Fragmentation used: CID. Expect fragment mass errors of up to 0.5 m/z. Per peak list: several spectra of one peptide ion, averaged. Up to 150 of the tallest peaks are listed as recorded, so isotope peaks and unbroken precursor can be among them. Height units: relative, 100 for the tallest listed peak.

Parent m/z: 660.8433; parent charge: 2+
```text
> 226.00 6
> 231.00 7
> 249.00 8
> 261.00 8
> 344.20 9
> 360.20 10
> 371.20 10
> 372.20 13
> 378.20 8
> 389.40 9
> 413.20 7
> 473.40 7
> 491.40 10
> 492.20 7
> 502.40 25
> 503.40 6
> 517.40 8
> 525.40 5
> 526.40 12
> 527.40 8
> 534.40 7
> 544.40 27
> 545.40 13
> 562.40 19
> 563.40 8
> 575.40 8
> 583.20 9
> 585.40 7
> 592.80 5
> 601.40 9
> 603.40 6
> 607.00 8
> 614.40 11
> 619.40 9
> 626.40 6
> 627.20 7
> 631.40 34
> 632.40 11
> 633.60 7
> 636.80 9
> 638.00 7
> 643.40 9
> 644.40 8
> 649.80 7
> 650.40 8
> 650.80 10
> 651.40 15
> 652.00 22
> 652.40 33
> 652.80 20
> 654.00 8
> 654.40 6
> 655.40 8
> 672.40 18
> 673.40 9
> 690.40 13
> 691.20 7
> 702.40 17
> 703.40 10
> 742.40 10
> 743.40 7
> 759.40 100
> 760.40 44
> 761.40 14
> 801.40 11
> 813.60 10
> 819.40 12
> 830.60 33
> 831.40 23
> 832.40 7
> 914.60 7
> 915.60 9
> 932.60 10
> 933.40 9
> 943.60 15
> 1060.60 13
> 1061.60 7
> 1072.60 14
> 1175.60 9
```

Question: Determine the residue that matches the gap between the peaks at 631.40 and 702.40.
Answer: The difference is 71.00, which corresponds to alanine (A), residue mass 71.04.

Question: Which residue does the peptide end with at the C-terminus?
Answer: Lysine (K).

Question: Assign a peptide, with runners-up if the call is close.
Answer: FTELAGAELQNK (near certain)

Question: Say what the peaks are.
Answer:
mz,ion
360.20,b3-H2O
371.20,y3-H2O or y7-H2O++
372.20,y3-NH3
378.20,b3
389.40,y3
473.40,b4-H2O
491.40,b4
502.40,y4
503.40,y4 iso1
534.40,a5
544.40,b5-H2O
545.40,b5-H2O iso1
562.40,b5
563.40,b5 iso1
601.40,b6-H2O
614.40,y5-NH3
619.40,b6
631.40,y5
632.40,y5 iso1
652.00,p-H2O++
672.40,b7-H2O
673.40,b7-H2O iso1
690.40,b7
702.40,y6
703.40,y6 iso1
742.40,y7-NH3
759.40,y7
760.40,y7 iso1
801.40,b8-H2O
819.40,b8
830.60,y8
831.40,y8 iso1
914.60,b9-H2O
932.60,b9
943.60,y9
1060.60,b10
1061.60,b10 iso1
1072.60,y10

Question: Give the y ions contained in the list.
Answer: y3, y4, y5, y6, y7, y8, y9 and y10.